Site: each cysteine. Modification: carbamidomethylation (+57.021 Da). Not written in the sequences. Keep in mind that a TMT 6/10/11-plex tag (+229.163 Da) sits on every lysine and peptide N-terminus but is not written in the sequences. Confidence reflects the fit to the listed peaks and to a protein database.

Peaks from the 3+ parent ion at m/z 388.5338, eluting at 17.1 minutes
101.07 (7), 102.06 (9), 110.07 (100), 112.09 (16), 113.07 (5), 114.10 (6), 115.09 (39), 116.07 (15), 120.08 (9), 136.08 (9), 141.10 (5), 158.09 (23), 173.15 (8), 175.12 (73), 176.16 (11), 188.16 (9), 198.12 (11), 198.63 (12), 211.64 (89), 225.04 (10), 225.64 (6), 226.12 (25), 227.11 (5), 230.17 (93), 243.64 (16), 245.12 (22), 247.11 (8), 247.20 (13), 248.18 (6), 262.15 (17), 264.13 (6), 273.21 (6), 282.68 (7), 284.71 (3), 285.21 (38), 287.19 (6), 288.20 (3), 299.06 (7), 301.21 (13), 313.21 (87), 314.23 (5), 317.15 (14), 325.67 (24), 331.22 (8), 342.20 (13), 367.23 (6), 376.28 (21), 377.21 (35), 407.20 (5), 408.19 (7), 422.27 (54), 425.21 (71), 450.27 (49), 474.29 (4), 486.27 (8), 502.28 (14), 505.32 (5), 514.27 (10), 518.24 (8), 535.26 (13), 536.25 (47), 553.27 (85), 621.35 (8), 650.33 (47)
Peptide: M[Oxidation]HPQYSR
Conf.: 99%
Formula: C47[13C]4H79N14[15N]O14S | Calculated monoisotopic mass: 1162.5756 Da | Error: +3.4 ppm | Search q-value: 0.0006 | Protein match: Hexokinase-1 (Hk1, P17710) | Species: Mus musculus | Observed mass: 1162.580 Da | Order not fixed by the main ion series: none
Marked peaks:
110.07	imm H
230.17	intact tag
553.27	y4
175.12	y1
425.21	y3
450.27	b2-CH4SO
650.33	y5
536.25	y4-NH3
377.21	b1
226.12	int. PQ
325.67	y5++
158.09	y1-NH3
245.12	y2-NH3
262.15	y2
112.09	imm R-NH3
317.15	y5-NH3++
535.26	y4-H2O
198.12	int. PQ-CO
514.27	b2
136.08	imm Y
486.27	a2
408.19	y3-NH3
101.07	imm Q
407.20	y3-H2O

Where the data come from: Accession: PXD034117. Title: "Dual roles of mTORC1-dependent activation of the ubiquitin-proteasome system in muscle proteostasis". Organism of origin: Mus musculus. Conditions of this sample: material: skeletal muscle. The peptides result from digestion with trypsin. Instrument = Q Exactive HF.